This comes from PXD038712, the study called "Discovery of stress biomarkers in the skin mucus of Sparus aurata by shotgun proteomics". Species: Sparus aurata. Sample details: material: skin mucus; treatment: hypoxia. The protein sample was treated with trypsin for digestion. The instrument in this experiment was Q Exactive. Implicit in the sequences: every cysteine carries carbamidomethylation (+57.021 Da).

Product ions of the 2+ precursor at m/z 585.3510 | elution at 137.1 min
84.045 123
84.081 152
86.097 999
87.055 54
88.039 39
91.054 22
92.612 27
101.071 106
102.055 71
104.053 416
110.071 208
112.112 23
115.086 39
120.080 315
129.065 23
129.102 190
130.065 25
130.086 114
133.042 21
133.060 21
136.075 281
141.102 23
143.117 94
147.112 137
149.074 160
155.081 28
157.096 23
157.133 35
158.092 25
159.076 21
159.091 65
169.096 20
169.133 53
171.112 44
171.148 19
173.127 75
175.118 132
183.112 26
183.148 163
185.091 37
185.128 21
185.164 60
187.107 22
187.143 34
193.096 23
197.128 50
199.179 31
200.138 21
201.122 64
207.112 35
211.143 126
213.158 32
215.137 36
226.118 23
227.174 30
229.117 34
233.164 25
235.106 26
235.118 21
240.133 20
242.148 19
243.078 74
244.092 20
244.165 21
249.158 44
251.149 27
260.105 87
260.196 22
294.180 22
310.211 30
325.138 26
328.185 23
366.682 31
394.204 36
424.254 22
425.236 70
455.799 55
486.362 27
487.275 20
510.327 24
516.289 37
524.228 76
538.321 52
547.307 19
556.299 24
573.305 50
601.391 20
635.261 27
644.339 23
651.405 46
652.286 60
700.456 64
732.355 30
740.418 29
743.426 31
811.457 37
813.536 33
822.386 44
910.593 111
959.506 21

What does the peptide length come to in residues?
The peptide is 10 residues long.

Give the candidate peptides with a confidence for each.
MQPIVDILLK (confidence 99%)

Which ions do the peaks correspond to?
y1 147.112 | y2 260.196 | y4 486.362 | y5 601.391 | y6 700.456 | y7 813.536 | y8 910.593 | y8^2+ 455.799 | b2 260.105 | y1-18 129.102 | y1-17 130.086 | b2-17 243.078 | internal PIV 310.211 | internal IVD 328.185 | internal PIVD 425.236 | internal PIVDI 538.321 | internal PIVDIL 651.405 | imm Q-17 84.045 | imm K-17 84.081 | imm L/I 86.097 | imm D 88.039 | imm Q 101.071 | imm M 104.053

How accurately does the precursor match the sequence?
Compared with the calculated m/z (585.3518), the error amounts to -1.3 ppm.

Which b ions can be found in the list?
b2.